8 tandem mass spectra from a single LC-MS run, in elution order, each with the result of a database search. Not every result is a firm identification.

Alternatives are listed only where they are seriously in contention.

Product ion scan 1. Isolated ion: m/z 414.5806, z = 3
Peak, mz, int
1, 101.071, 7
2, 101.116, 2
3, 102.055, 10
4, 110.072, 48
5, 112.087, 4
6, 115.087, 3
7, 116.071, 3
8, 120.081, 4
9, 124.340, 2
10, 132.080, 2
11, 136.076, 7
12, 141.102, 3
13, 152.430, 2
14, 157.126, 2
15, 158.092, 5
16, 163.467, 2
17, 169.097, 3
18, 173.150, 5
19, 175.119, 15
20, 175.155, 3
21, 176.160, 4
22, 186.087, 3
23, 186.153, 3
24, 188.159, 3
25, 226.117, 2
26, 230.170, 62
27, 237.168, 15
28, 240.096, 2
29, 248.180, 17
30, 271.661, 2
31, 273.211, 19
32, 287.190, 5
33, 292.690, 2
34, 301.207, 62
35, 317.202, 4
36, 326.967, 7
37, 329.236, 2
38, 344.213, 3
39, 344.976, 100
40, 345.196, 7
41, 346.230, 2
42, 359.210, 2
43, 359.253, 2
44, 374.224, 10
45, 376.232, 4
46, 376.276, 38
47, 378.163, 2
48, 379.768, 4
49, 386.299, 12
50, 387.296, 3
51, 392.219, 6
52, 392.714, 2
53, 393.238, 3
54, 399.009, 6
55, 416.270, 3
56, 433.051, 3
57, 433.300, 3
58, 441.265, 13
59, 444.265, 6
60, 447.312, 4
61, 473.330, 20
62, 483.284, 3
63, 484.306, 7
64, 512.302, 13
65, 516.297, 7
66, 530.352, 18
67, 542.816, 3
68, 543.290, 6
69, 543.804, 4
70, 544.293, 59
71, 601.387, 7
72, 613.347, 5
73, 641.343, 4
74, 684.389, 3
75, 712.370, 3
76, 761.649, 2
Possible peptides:
* (+229.16)-GSP(+15.99)GPAGPK(+229.16): moderate, 75%
* other: very low, 25%
Observed mass: 1240.720 Da
Identified fragments:
internal GPA	226.117
cleaved tag	230.170
y2 2+	237.168
b1	287.190
a2	346.230
y1-NH3	359.253
b2	374.224
y1	376.276
y2	473.330
a4	516.297
y3	530.352
b4	544.293
y4	601.387
a5	613.347
b5	641.343

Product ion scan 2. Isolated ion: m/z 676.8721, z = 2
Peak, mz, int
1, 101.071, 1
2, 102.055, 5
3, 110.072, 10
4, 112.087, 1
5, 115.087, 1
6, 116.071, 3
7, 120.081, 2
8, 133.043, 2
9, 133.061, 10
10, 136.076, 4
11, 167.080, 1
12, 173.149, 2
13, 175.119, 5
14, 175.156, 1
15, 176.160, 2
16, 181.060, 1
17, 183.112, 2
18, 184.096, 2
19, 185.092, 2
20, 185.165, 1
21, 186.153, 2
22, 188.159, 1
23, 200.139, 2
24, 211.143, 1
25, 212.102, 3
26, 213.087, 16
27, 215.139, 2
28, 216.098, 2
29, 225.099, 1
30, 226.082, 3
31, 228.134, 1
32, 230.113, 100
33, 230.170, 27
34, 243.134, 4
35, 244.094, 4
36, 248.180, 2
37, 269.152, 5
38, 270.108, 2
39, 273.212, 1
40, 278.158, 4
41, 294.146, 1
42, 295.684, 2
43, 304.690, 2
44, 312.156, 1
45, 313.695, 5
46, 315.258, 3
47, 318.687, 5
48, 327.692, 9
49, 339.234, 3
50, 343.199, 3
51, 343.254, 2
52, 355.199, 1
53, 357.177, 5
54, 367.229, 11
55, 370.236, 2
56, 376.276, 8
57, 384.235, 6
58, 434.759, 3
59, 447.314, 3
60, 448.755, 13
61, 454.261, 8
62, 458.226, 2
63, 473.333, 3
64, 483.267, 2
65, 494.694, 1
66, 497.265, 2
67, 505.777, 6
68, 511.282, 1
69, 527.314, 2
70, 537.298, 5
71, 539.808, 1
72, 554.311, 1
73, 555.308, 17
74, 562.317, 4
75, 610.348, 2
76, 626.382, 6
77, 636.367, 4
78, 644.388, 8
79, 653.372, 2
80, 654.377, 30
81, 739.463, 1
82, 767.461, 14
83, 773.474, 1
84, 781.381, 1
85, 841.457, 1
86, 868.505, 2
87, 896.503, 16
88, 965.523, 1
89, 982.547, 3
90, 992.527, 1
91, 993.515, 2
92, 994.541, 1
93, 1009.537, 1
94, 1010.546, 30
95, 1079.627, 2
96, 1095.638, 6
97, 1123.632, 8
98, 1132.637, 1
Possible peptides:
* (+229.16)-HSTVLENLPN: very high, 99%
Precursor error: -0.2 ppm
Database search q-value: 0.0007
Observed mass: 1351.730 Da
Identified fragments:
immonium E	102.055
immonium H	110.072
y1	133.061
internal NL-CO	200.139
internal LP	211.143
y2-H2O	212.102
y2-NH3	213.087
internal LE-CO	215.139
internal EN-CO	216.098
internal EN-H2O	226.082
internal NL	228.134
y2	230.113
cleaved tag	230.170
internal LE	243.134
internal EN	244.094
a1	339.234
y3	343.199
internal LEN	357.177
b1	367.229
b5 2+	384.235
b6 2+	448.755
b2	454.261
b7-NH3 2+	497.265
b7 2+	505.777
a3	527.314
b3-H2O	537.298
b3	555.308
b8 2+	562.317
a4	626.382
b4-H2O	636.367
b4	654.377
a5	739.463
b5	767.461
a6	868.505
b6	896.503
a7	982.547
b7-H2O	992.527
b7-NH3	993.515
b7	1010.546
a8	1095.638
b8	1123.632

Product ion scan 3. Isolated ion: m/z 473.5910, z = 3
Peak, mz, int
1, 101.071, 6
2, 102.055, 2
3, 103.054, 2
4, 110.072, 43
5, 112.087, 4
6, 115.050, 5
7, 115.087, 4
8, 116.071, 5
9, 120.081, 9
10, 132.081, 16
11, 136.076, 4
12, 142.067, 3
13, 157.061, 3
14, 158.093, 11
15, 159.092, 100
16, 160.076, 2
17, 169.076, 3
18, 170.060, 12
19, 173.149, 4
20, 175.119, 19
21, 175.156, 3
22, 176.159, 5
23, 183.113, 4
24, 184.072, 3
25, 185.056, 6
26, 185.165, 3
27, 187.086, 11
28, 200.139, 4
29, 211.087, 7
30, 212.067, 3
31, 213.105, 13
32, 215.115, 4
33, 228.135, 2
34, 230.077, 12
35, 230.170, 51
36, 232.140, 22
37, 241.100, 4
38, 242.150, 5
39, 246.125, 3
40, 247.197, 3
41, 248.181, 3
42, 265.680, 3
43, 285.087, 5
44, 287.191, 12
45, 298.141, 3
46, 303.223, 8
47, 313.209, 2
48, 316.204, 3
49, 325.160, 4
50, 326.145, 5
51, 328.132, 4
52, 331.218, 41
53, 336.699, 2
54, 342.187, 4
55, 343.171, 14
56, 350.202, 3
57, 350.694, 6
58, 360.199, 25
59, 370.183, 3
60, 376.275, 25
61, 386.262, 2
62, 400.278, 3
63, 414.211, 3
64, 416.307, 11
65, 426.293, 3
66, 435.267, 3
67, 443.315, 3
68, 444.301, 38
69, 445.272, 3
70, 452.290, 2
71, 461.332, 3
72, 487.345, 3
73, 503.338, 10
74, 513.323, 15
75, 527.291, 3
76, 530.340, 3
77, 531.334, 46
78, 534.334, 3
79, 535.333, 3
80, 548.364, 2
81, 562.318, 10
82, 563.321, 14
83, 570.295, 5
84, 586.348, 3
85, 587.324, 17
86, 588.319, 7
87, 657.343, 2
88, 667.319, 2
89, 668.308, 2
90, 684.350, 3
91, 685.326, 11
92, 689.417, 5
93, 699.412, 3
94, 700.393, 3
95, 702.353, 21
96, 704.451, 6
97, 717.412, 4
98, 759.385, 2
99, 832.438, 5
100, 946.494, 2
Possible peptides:
* (+229.16)-TISWN(+0.98)NLQGR: very high, 99%
Precursor error: -0.3 ppm
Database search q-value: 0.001
Observed mass: 1417.751 Da
Identified fragments:
immonium Q	101.071
immonium R-NH3	112.087
y1-NH3	158.093
immonium W	159.092
y1	175.119
internal NL-CO	200.139
y2-NH3	215.115
internal NL	228.135
internal N(+0.98)N	230.077
cleaved tag	230.170
y2	232.140
internal LQ	242.150
a1	303.223
b1	331.218
y3-H2O	342.187
y3-NH3	343.171
y3	360.199
a2	416.307
b2-H2O	426.293
b2	444.301
a3	503.338
b3-H2O	513.323
b3	531.334
y5-NH3	570.295
y5	587.324
y6-NH3	685.326
a4	689.417
y6	702.353
b4	717.412
b5	832.438

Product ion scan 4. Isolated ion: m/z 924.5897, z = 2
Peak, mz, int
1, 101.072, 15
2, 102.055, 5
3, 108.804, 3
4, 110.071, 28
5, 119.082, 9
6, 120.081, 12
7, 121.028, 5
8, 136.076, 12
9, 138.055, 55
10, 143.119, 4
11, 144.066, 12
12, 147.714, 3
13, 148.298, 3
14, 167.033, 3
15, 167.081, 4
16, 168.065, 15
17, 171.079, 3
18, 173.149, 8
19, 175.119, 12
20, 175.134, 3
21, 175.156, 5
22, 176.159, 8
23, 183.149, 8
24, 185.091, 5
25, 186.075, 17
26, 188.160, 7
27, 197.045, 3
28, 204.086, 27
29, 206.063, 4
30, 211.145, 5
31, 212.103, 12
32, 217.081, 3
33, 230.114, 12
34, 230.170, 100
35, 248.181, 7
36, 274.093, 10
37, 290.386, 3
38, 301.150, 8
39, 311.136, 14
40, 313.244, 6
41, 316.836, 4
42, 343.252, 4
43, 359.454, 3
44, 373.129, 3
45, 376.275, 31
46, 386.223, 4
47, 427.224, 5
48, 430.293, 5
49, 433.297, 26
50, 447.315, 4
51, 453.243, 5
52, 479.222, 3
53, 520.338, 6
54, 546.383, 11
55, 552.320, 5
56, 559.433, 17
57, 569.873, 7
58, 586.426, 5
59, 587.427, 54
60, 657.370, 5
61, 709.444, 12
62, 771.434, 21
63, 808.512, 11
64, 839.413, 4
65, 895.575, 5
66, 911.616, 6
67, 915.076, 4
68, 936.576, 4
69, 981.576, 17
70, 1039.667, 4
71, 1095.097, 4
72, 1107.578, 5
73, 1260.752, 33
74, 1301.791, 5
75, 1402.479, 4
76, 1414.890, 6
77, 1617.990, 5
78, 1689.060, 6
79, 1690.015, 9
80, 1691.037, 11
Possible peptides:
* (+229.16)-K(+229.16)PNLQVYLGK(+229.16) via the M+1 peak: very high, 99%
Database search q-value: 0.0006
Observed mass: 1847.165 Da (M+1 peak)
Identified fragments:
immonium Q	101.072
immonium Y	136.076
cleaved tag	230.170
y1	376.275
y2	433.297
internal PNLQ	453.243
b5 2+	520.338
y3	546.383
a1	559.433
b6 2+	569.873
b1	587.427
y4	709.444
y5	808.512
b4	911.616
prec-H2O 2+	915.076
y6	936.576
b5	1039.667
y9	1260.752
b7	1301.791
b8	1414.890

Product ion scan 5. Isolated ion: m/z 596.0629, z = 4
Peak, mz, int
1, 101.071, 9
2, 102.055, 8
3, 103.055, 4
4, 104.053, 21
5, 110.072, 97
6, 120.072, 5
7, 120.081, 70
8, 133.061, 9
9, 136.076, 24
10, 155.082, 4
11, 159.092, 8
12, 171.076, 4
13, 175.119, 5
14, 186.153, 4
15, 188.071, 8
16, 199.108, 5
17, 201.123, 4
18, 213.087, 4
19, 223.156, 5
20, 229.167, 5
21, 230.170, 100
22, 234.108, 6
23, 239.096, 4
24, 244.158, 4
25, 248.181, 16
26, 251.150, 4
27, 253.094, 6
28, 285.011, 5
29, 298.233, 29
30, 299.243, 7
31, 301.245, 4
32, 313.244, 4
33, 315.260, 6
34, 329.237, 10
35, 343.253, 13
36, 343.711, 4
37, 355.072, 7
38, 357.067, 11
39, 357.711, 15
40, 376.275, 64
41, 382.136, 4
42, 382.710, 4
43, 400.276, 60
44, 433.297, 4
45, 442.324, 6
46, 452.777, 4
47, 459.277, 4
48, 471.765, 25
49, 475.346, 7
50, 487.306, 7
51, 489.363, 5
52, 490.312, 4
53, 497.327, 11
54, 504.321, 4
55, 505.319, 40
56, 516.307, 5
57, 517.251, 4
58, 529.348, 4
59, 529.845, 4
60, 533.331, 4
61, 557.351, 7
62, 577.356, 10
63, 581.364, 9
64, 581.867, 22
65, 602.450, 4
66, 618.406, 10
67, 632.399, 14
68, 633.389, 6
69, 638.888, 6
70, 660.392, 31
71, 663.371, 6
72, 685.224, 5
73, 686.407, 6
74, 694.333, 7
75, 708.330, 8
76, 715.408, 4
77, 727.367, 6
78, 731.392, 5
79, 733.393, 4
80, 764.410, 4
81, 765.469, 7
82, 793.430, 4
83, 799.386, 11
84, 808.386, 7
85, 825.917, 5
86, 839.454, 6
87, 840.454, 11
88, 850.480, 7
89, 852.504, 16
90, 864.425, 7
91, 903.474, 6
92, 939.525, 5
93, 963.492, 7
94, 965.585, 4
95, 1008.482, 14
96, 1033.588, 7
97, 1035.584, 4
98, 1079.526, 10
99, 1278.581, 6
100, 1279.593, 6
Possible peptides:
* (+229.16)-LGPYAGDMEDHLSFLEK(+229.16) via the M+1 peak: very high, 99%
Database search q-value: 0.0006
Observed mass: 2380.222 Da (M+1 peak)
Identified fragments:
immonium E	102.055
immonium M	104.053
immonium H	110.072
immonium F	120.081
immonium Y	136.076
internal GP	155.082
internal LS	201.123
internal HL-CO	223.156
cleaved tag	230.170
y2-H2O 2+	244.158
internal HL	251.150
internal DH	253.094
a1	315.260
b1	343.253
y1	376.275
internal EDH	382.136
b2	400.276
y2-H2O	487.306
b3	497.327
y2	505.319
y3	618.406
a4	632.399
b4	660.392
b11 2+	708.330
y4	765.469
b13-H2O 2+	799.386
b13 2+	808.386
y5	852.504
b7	903.474
y6	965.585
b10	1278.581
b10 13C	1279.593

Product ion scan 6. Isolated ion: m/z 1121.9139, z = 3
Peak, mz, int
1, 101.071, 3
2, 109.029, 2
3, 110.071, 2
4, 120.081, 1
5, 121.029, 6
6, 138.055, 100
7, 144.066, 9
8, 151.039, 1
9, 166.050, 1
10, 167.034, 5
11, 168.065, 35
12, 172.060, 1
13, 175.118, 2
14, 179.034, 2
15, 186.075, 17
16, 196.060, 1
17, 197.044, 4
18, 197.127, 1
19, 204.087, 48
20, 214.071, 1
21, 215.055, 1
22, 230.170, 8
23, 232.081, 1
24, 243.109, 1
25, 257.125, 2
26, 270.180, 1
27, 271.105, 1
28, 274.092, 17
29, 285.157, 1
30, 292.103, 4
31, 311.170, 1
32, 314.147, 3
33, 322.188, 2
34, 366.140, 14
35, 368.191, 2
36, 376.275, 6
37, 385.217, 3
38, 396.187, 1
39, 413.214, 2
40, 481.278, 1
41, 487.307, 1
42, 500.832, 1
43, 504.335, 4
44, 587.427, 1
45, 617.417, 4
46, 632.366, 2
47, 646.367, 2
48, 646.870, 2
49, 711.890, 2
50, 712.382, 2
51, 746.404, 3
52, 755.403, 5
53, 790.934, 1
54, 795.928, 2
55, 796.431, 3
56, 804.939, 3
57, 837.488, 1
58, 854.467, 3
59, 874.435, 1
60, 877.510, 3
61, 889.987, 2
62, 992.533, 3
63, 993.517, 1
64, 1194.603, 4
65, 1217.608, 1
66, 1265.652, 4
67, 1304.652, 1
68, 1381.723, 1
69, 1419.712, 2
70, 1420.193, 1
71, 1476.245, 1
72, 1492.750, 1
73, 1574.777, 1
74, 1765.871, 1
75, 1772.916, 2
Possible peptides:
* AGQGVLTEEEEK(+229.16)ELENLAAMDMELQK(+229.16): high, 90%
Precursor error: +6.2 ppm
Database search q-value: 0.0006
Observed mass: 3362.720 Da
Identified fragments:
a2	101.071
cleaved tag	230.170
b3	257.125
b4	314.147
y1	376.275
a5	385.217
b5-NH3	396.187
b5	413.214
y2-NH3	487.307
y2	504.335
y3	617.417
y5	877.510
y6	992.533
b16 2+	993.517
y8	1194.603
y9	1265.652
y18 2+	1304.652
y20 2+	1419.712
y21 2+	1476.245
y11	1492.750

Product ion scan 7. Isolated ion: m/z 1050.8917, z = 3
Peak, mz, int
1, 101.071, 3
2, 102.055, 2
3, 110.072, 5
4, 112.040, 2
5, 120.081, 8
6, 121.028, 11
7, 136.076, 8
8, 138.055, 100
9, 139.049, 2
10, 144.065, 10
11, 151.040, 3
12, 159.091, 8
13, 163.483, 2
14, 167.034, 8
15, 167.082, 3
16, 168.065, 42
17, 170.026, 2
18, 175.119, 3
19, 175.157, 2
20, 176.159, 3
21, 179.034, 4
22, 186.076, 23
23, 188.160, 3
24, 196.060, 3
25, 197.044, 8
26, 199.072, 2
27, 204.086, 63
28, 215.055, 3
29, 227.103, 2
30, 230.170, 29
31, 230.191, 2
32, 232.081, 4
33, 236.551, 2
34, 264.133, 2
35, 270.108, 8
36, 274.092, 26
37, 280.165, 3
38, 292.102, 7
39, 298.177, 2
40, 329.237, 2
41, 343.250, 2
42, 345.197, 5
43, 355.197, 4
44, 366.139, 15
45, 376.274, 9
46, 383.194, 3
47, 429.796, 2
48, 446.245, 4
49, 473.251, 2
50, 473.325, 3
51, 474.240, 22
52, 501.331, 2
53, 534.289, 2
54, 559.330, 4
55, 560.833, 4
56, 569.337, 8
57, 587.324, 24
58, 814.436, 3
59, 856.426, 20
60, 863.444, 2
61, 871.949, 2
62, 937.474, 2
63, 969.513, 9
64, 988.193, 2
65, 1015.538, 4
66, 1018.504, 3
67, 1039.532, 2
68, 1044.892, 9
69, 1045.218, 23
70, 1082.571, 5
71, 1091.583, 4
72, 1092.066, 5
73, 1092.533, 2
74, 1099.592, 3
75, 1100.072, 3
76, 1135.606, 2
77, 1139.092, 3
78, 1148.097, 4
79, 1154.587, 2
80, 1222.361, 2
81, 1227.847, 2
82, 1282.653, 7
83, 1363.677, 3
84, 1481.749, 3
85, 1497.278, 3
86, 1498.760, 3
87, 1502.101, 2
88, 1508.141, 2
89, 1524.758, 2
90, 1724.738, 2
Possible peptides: unassigned
Observed mass: 3149.653 Da

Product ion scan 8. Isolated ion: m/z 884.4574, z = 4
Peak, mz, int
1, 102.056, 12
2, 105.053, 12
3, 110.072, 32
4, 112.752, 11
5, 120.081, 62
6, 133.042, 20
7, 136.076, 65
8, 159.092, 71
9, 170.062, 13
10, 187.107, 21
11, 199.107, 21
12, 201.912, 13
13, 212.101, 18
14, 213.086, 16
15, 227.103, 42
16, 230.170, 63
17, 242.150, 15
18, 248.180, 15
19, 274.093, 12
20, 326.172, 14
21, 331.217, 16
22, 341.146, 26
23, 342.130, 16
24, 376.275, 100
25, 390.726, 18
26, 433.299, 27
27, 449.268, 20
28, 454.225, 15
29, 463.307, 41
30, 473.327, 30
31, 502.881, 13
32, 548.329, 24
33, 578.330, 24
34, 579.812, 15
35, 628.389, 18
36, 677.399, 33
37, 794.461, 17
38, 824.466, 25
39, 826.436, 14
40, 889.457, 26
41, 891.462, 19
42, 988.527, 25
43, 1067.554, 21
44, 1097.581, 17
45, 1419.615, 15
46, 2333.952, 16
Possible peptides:
* (+229.16)-TPTVTC(+57.02)VVVDLDPEN(+0.98)PEVQISWFVDSK(+229.16) via the M+1 peak: moderate, 70%
* (+229.16)-TPTVTC(+57.02)VVVDLDPENPEVQ(+0.98)ISWFVDSK(+229.16) via the M+1 peak: very low, 15%
* other: very low, 15%
Observed mass: 3533.800 Da (M+1 peak)
Identified fragments (best match):
immonium E	102.056
immonium F	120.081
immonium C(cam)	133.042
immonium W	159.092
cleaved tag	230.170
internal LDP	326.172
b1	331.217
internal DPE	342.130
y1	376.275
internal PEVQ	454.225
y2	463.307
y3	578.330
b4	628.389
y4	677.399
y5	824.466
b6	889.457
b7	988.527
y7	1097.581

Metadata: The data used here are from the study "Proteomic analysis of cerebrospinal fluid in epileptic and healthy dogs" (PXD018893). The sample analysed here came from Canis lupus familiaris. CSF proteins (35 µg) reduced, alkylated, acetone-precipitated, trypsin-digested, TMT sixplex labelled with pooled internal standard; nanoLC on 50 cm PepMap C18, 120 min gradient, Q Exactive Plus positive mode DDA Top8 with HCD. The sample: material: cerebrospinal fluid. The digest was prepared with trypsin. The mass spectrometer was Q Exactive Plus.